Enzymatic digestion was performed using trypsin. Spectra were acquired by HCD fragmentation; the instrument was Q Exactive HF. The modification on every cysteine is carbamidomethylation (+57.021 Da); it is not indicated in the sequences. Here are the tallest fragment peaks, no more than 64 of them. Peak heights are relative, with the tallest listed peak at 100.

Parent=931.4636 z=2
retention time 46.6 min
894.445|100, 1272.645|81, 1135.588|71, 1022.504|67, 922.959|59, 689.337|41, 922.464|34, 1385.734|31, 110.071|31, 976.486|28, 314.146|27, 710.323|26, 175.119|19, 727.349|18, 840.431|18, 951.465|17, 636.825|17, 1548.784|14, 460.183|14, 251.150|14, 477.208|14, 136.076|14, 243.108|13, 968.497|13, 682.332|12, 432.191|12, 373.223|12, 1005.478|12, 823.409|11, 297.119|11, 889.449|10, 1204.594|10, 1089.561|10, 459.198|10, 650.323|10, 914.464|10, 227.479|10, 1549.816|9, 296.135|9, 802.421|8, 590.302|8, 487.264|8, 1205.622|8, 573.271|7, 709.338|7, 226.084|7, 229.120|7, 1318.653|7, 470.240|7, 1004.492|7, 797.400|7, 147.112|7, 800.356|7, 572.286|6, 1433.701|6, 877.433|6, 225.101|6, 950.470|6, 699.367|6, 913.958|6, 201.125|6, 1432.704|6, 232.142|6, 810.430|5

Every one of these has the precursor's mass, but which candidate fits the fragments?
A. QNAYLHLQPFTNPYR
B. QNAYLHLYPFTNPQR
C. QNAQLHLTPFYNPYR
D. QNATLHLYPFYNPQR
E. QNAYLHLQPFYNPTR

E
The b and y ions that match come to 18 for A, 14 for B, 5 for C, 5 for D and 20 for E.

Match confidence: 0.99
Fragment assignments: H immonium at 110.071 | Y immonium at 136.076 | y(1) at 175.119 | b(2)-H2O at 225.101 | b(2)-NH3 at 226.084 | b(2) at 243.108 | int LH at 251.150 | b(3)-H2O at 296.135 | b(3)-NH3 at 297.119 | b(3) at 314.146 | y(3) at 373.223 | b(4)-H2O at 459.198 | b(4)-NH3 at 460.183 | y(4)-NH3 at 470.240 | b(4) at 477.208 | y(4) at 487.264 | b(5)-H2O at 572.286 | b(5)-NH3 at 573.271 | b(5) at 590.302 | y(10)++ at 636.825 | y(5) at 650.323 | b(6)-H2O at 709.338 | b(6)-NH3 at 710.323 | b(6) at 727.349 | y(6) at 797.400 | y(13)++ at 810.430 | b(7)-NH3 at 823.409 | b(7) at 840.431 | y(7)-NH3 at 877.433 | y(7) at 894.445 | parent-H2O++ at 922.464 | parent-NH3++ at 922.959 | b(8)-H2O at 950.470 | b(8)-NH3 at 951.465 | b(8) at 968.497 | y(8)-H2O at 1004.492 | y(8)-NH3 at 1005.478 | y(8) at 1022.504 | y(9) at 1135.588 | y(10) at 1272.645 | y(11) at 1385.734 | y(12) at 1548.784